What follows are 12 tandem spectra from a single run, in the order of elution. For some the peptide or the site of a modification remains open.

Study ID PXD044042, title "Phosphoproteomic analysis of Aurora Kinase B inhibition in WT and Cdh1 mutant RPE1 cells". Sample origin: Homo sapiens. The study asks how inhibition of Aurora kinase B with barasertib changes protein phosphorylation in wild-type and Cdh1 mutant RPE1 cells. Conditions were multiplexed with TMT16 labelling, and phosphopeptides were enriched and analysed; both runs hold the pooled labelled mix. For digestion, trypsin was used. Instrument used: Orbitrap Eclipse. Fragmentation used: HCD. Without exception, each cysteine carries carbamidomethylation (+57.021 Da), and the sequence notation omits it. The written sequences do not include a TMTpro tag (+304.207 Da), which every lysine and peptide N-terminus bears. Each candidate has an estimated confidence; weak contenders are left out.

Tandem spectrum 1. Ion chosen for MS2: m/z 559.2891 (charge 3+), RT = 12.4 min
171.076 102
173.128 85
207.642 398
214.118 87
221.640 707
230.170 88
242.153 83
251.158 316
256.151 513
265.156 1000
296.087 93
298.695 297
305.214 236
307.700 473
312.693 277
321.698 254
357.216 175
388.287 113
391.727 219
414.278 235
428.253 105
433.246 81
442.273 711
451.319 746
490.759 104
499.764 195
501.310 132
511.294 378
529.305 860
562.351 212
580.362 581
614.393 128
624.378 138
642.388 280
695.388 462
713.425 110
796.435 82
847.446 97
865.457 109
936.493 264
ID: HSLAS[Phospho]TDEK (99%)
Assignments: b1(2+) = 221.640, b2-18(2+) = 256.151, b2(2+) = 265.156, tag ion = 305.214, b3-18(2+) = 312.693, b3(2+) = 321.698, b4(2+) = 357.216, b5-98(2+) = 391.727, a1 = 414.278, b1 = 442.273, y1 = 451.319, b7-98(2+) = 499.764, a2 = 501.310, b2-18 = 511.294, b2 = 529.305, y2-18 = 562.351, y2 = 580.362, a3 = 614.393, b3-18 = 624.378, b3 = 642.388, y3 = 695.388, b4 = 713.425, y4 = 796.435, y5-98 = 865.457, y6-98 = 936.493

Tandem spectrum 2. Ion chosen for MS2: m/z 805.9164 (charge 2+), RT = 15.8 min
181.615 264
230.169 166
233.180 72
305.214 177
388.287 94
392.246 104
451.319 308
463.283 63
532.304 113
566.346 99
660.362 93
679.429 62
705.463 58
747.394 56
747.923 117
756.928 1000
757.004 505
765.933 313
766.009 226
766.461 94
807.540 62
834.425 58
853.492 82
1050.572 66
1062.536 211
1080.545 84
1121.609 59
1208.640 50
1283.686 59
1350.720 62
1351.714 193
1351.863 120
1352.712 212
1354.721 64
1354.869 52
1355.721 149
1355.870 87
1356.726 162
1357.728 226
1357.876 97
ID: SAS[Phospho]QSSLDK (98%)
Assignments: tag ion = 305.214, b1 = 392.246, y1 = 451.319, b2 = 463.283, b3-98 = 532.304, y2 = 566.346, b4-98 = 660.362, y3 = 679.429, b5-98 = 747.394, precursor-98(2+) = 756.928, y4 = 766.461, b6-98 = 834.425, y5 = 853.492, y7-98 = 1050.572, b8-98 = 1062.536, y8-98 = 1121.609

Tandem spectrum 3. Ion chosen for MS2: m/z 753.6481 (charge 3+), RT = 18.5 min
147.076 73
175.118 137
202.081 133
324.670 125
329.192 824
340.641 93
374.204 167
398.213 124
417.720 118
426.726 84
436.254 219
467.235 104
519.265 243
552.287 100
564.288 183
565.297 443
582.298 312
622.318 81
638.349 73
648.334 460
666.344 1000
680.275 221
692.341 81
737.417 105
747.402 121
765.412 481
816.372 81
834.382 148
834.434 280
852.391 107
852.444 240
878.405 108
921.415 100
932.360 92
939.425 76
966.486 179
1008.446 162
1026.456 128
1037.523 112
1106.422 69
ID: METVSNASSS[Phospho]SNPSS[Phospho]PGR (25%); METVSNASS[Phospho]SSNPSS[Phospho]PGR (25%); METVSNASSSS[Phospho]NPSS[Phospho]PGR (25%); METVSNAS[Phospho]SSSNPSS[Phospho]PGR (15%)
The fragments leave the site open.
Assignments for the first candidate: y1 = 175.118, internal-SN = 202.081, y3 = 329.192, y6(2+) = 340.641, y4-98 = 398.213, b1 = 436.254, b2 = 565.297, y6-98 = 582.298, a3 = 638.349, b3-18 = 648.334, b3 = 666.344, y6 = 680.275, a4 = 737.417, b4-18 = 747.402, b4 = 765.412, b5-18 = 834.434, b5 = 852.444, b6 = 966.486, b7 = 1037.523

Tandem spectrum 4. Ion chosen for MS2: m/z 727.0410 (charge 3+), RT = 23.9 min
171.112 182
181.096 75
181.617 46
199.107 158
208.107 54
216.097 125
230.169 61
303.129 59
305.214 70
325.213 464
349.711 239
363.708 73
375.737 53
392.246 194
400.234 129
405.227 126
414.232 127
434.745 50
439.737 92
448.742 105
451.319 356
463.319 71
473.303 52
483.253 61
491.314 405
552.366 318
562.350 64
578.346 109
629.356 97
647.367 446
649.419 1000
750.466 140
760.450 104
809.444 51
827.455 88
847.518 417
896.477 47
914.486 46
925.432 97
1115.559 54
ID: SVSS[Phospho]PTSSNTPTPTK (95%)
Assignments: internal-PT-28 = 171.112, internal-PT-18 = 181.096, internal-PT = 199.107, internal-NT = 216.097, internal-SNT = 303.129, tag ion = 305.214, y3(2+) = 325.213, y4(2+) = 375.737, b1 = 392.246, y1 = 451.319, a2 = 463.319, b2-18 = 473.303, b2 = 491.314, y2 = 552.366, b3 = 578.346, b4-98 = 647.367, y3 = 649.419, y4 = 750.466, y5 = 847.518, b6-18 = 925.432

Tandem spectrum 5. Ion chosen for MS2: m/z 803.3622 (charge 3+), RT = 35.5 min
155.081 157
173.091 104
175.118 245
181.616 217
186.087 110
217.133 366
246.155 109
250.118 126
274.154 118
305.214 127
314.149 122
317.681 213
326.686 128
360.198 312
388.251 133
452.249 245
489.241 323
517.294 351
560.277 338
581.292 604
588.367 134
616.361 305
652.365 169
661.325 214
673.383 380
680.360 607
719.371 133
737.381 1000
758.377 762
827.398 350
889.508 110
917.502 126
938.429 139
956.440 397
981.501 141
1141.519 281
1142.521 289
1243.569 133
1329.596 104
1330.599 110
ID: M[Oxidation]EVGPFSTGQES[Phospho]PTAENAR (99%)
Assignments: internal-GP = 155.081, internal-TA = 173.091, y1 = 175.118, internal-GQ = 186.087, y2 = 246.155, tag ion = 305.214, y3 = 360.198, b1 = 452.249, y4 = 489.241, b2-64 = 517.294, y5 = 560.277, b2 = 581.292, b3-64 = 616.361, a3 = 652.365, y6 = 661.325, b4-64 = 673.383, b3 = 680.360, b4-18 = 719.371, b4 = 737.381, y7 = 758.377, y8-98 = 827.398, b6-64 = 917.502, y9-98 = 956.440, b6 = 981.501, y11-98 = 1141.519, y11-98 M+1 = 1142.521, y13-98 = 1329.596, y13-98 M+1 = 1330.599

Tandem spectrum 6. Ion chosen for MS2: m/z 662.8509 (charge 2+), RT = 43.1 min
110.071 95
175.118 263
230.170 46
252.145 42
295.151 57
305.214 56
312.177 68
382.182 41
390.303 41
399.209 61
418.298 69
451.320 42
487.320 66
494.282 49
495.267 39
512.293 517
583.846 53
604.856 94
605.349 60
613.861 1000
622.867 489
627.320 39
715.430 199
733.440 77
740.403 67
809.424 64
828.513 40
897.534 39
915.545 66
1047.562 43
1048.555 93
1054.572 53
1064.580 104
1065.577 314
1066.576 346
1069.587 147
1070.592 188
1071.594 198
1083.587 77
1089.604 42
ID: LS[Phospho]LDLSHR (99%)
Assignments: immonium H = 110.071, y1 = 175.118, y2-17 = 295.151, tag ion = 305.214, y2 = 312.177, y3-17 = 382.182, a1 = 390.303, y3 = 399.209, b1 = 418.298, b2-98 = 487.320, y4-18 = 494.282, y4-17 = 495.267, y4 = 512.293, precursor-98(2+) = 613.861, y5 = 627.320, b4-98 = 715.430, y6 = 740.403, y7-98 = 809.424, b5-98 = 828.513, b6-98 = 915.545

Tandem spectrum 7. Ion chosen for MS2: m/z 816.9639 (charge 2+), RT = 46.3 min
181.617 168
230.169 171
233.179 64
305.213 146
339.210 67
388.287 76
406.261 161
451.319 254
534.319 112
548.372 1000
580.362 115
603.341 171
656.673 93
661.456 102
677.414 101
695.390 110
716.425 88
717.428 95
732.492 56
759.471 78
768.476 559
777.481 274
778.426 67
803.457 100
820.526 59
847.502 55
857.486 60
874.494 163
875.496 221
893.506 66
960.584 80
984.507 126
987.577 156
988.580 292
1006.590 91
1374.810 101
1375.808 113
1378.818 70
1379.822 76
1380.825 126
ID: TQS[Phospho]LSALPK (85%); TQSLS[Phospho]ALPK (10%)
The fragments leave the site open.
Assignments for the first candidate: tag ion = 305.213, b1 = 406.261, y1 = 451.319, b2 = 534.319, y2 = 548.372, b3-98 = 603.341, y3 = 661.456, b4-98 = 716.425, y4 = 732.492, b5-98 = 803.457, b6-98 = 874.494, b7-98 = 987.577

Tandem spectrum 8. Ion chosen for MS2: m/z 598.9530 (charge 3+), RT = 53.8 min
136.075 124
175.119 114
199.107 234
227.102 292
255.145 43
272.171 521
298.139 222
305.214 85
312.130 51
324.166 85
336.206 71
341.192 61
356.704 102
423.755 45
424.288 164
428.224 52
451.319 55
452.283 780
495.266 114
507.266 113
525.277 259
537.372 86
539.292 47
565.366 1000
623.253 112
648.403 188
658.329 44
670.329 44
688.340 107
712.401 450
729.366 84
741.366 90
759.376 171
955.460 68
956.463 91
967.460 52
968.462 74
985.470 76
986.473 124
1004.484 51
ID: FLM[Oxidation]PEAYPSS[Phospho]PR (98%)
Assignments: immonium Y = 136.075, y1 = 175.119, internal-PE-28 = 199.107, internal-PE = 227.102, y2-17 = 255.145, y2 = 272.171, internal-PEA = 298.139, tag ion = 305.214, y5(2+) = 312.130, y3-98 = 341.192, a1 = 424.288, y4-98 = 428.224, b1 = 452.283, y5-98 = 525.277, a2 = 537.372, b2 = 565.366, y5 = 623.253, b3-64 = 648.403, y6-98 = 688.340, b3 = 712.401, y7-98 = 759.376, y9-98 = 985.470

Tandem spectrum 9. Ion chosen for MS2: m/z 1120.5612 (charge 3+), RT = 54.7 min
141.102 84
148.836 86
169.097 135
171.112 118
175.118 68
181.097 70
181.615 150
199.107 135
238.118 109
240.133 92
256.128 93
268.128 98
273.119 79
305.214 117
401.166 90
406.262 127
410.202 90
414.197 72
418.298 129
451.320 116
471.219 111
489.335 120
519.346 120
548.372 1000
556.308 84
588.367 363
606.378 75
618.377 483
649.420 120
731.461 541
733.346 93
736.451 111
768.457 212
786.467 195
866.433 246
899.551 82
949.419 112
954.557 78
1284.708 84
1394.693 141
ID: TLS[Phospho]PTPASATAPTSQGIPTSDEESTPK (45%); TLSPT[Phospho]PASATAPTSQGIPTSDEESTPK (40%)
The fragments leave the site open.
Assignments for the first candidate: internal-PA-28 = 141.102, internal-PA = 169.097, internal-GI = 171.112, internal-PT-18 = 181.097, internal-PT = 199.107, internal-PAS-18 = 238.118, internal-PAS = 256.128, internal-SQG = 273.119, tag ion = 305.214, internal-PTSD = 401.166, b1 = 406.262, internal-PTSQ = 414.197, y1 = 451.320, internal-PTSQG = 471.219, b2 = 519.346, y2 = 548.372, b3-98 = 588.367, y3 = 649.420, y4 = 736.451, b5-98 = 786.467, b5-18 = 866.433, b7-98 = 954.557, b11-98 = 1284.708, y10 = 1394.693

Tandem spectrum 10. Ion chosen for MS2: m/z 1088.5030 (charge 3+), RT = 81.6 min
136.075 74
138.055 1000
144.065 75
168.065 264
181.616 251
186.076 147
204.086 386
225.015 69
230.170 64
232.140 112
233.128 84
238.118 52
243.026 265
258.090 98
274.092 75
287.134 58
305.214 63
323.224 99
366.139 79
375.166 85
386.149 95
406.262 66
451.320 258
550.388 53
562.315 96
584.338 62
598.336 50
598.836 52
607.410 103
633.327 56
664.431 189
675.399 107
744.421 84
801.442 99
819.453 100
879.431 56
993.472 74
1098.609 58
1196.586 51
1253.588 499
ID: TSS[Phospho]ISGPLS[Phospho]PAYTGQVPYNYNQLEGR (30%); TS[Phospho]SISGPLS[Phospho]PAYTGQVPYNYNQLEGR (25%); TSSIS[Phospho]GPLS[Phospho]PAYTGQVPYNYNQLEGR (25%)
The fragments leave the site open.
Assignments for the first candidate: immonium Y = 136.075, y2 = 232.140, internal-TGQ = 287.134, tag ion = 305.214, internal-PYN = 375.166, b1 = 406.262, b3-98 = 562.315, b4-98 = 675.399, b6-98 = 819.453, y7 = 879.431, y8 = 993.472, b9-98 = 1196.586, y10 = 1253.588

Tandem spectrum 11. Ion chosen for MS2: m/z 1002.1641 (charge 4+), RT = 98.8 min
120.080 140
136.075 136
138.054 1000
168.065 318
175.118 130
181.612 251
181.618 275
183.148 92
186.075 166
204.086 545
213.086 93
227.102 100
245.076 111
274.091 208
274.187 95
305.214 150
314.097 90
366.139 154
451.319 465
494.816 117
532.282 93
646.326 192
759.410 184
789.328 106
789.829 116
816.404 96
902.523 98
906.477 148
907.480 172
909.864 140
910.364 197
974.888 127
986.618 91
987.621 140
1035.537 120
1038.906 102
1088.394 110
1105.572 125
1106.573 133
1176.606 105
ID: VREDDEDS[Phospho]DDDGSDEEIDES[Phospho]LAAQFLNSGNVR (50%); VREDDEDS[Phospho]DDDGS[Phospho]DEEIDESLAAQFLNSGNVR (35%)
The fragments leave the site open.
Assignments for the first candidate: immonium F = 120.080, y1 = 175.118, y2 = 274.187, tag ion = 305.214, y5 = 532.282, y6 = 646.326, y7 = 759.410, b11-98(2+) = 789.328, b11-98(2+) M+1 = 789.829, y8 = 906.477, b16-17(2+) = 1088.394, y10 = 1105.572, y10 M+1 = 1106.573, y11 = 1176.606

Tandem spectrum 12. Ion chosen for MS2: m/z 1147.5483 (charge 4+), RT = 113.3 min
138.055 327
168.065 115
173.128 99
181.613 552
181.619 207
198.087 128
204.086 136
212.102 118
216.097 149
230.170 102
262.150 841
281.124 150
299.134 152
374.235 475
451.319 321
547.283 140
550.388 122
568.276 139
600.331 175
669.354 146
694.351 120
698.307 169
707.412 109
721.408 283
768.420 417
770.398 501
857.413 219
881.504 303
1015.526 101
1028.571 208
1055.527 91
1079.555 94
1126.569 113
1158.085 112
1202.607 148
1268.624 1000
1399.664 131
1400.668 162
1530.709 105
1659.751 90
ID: S[Phospho]PEPSPRPPPLPTSSSEQSSALNTVEMMPNSIYFGLDSR (90%)
Assignments: internal-QS-18 = 198.087, internal-PN = 212.102, internal-QS = 216.097, y2 = 262.150, internal-PNS-18 = 281.124, internal-PNS = 299.134, y5 = 547.283, b7(2+) = 568.276, b3-98 = 600.331, y6 = 694.351, b3 = 698.307, b11-98(2+) = 721.408, b11(2+) = 770.398, y7 = 857.413, b17-98(2+) = 1015.526, b18-98(2+) = 1079.555, y11 = 1268.624, y12 = 1399.664, y12 M+1 = 1400.668, y13 = 1530.709, y14 = 1659.751